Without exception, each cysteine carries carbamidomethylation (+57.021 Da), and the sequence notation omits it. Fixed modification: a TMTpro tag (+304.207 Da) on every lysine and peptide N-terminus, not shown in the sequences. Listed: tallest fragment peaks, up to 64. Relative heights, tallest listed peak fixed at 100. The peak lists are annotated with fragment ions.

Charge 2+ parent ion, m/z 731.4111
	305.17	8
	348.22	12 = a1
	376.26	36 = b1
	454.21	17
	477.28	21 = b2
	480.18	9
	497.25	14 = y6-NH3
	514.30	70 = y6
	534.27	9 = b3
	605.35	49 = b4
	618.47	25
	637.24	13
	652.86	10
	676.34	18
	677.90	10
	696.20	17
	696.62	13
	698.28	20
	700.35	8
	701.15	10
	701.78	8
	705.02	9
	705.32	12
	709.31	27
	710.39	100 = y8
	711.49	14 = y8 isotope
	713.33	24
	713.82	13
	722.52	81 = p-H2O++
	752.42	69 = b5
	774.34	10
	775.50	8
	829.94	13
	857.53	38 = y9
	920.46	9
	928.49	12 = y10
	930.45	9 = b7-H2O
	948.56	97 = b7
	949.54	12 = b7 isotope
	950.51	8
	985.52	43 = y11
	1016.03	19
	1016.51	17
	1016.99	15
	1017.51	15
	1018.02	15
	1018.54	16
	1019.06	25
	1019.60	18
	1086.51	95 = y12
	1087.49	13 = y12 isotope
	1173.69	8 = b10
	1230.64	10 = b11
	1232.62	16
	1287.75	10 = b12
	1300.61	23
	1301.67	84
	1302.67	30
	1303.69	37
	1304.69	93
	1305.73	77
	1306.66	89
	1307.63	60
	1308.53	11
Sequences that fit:
1) ATGAFPVPGAGGR (almost certain, 99%)
Elemental formula: C59[13C]7H105N17[15N]2O18
Precursor error: +1.1 ppm
Backbone bonds with an ion: 9 of 12
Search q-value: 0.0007
Neutral mass: 1460.808 Da

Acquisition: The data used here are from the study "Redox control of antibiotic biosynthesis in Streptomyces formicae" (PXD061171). Organism of origin: Streptomyces formicae. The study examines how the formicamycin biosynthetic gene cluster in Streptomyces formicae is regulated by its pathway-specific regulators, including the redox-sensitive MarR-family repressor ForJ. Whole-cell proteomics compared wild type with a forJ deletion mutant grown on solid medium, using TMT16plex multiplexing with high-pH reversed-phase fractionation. Sample conditions: material: whole-cell biomass; medium: SFM agar; time: 5 days growth. Protein digestion was performed with trypsin. Fragmentation was carried out by CID, with Orbitrap Eclipse as the instrument. The fragment scans are low resolution (about ±0.5 m/z).